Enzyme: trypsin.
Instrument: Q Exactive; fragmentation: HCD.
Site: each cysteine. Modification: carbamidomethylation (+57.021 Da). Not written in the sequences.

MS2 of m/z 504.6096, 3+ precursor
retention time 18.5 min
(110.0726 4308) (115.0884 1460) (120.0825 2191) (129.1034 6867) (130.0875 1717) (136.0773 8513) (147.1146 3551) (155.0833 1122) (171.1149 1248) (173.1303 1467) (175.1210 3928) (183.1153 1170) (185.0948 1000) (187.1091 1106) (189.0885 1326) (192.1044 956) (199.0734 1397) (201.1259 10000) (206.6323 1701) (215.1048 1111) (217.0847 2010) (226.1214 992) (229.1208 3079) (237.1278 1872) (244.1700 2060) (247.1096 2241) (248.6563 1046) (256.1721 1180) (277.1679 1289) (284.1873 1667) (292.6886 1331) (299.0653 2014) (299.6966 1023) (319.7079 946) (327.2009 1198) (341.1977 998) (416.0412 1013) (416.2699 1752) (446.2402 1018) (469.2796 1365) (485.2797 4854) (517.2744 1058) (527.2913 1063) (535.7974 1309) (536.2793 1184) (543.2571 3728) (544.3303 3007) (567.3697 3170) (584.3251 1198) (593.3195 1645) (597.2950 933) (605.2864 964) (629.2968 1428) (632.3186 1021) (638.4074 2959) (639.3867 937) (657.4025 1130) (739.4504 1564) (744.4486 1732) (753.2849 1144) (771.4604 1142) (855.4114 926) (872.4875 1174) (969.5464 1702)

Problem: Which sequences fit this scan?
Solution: RQEEPQSLQAAVR
Confidence: 99%

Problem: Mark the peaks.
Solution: 175.12 is y1, 416.27 is y4, 485.28 is y9++, 527.29 is y5-NH3, 543.26 is b4, 544.33 is y5, 657.40 is y6, 744.45 is y7, 855.41 is b7, 872.49 is y8, 969.55 is y9